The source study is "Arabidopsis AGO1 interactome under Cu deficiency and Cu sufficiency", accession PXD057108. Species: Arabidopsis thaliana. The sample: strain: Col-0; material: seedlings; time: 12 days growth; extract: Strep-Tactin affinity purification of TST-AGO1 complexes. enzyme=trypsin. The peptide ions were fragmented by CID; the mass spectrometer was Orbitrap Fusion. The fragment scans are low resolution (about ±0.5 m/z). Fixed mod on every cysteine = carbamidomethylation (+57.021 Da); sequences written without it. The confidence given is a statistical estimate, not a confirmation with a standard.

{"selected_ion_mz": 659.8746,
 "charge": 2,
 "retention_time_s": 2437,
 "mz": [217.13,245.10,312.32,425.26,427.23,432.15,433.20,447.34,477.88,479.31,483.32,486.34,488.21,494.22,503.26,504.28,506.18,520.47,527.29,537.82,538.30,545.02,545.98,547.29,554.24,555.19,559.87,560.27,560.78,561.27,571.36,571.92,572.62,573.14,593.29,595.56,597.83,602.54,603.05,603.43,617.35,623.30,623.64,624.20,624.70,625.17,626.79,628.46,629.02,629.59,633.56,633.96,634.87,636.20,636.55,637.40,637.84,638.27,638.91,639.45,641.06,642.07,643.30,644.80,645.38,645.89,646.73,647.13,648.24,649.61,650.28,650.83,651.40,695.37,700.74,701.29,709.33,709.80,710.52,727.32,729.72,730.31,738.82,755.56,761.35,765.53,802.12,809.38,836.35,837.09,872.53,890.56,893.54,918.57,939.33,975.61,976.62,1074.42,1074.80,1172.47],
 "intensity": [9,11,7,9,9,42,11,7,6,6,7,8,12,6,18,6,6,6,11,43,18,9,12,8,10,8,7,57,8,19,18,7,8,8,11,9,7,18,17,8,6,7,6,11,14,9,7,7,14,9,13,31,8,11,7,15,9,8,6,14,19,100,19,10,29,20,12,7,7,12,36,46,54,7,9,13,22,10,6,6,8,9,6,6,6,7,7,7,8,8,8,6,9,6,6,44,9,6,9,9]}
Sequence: MLVGGSGDIKLTK
ID confidence: 95%
Close rivals: none close
Modified residues: none
Theoretical neutral mass: 1317.7326 Da
Backbone bonds with an ion: 4 of 12
Neutral mass: 1317.735 Da
Residues the ladder does not order: M1-L2, G5-D8, I9-K13
Explained peaks: 217.13 = a2, 245.10 = b2, 527.29 = b6-H2O, 537.82 = y11^2, 602.54 = y5, 650.83 = precursor-H2O^2, 918.57 = y9, 975.61 = y10, 976.62 = y10 M+1, 1074.80 = y11